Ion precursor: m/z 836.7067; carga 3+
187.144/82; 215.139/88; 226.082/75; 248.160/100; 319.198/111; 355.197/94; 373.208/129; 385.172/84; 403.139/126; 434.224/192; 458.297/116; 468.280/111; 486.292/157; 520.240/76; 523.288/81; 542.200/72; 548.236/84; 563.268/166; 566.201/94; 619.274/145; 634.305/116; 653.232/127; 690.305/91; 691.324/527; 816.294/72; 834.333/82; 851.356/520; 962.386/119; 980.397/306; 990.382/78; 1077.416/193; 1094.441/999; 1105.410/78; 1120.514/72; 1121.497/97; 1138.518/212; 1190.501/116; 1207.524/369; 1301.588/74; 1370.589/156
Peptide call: LTTGISYC(cam)NQYINEC(cam)GAEDATK (confidence 99%)
PTMs: carbamidomethylation on C8 and carbamidomethylation on C15
Elemental formula: C104H162N28O40S2
Explained intensity: 85%
Bond coverage: 14 of 21
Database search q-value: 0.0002
Source protein: Outer membrane protein (PBR_0331, D8DXY2)
Neutral mass: 2507.098 Da
Order not shown by the fragments: L1-T2, T3-G4, S6-Q10, T21-K22
Fragment matches: 187.144: a2, 215.139: b2, 248.160: y2, 319.198: y3, 355.197: b4-H2O, 373.208: b4, 403.139: C(cam)NQ internal, 434.224: y4, 458.297: a5, 468.280: b5-H2O, 486.292: b5, 520.240: YINE internal, 563.268: y5, 566.201: YC(cam)NQ internal, 634.305: y6, 691.324: y7, 834.333: y8-NH3, 851.356: y8, 962.386: y9-H2O, 980.397: y9, 1077.416: y10-NH3, 1094.441: y10, 1120.514: b10-H2O, 1121.497: b10-NH3, 1138.518: b10, 1190.501: y11-NH3, 1207.524: y11, 1301.588: b11, 1370.589: y12

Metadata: The sample derives from Segatella baroniae B14. Recorded for this sample: strain: B14; material: cells; medium: M2-B. Digested with trypsin. For these measurements the instrument was Q Exactive HF and fragmentation was done by HCD.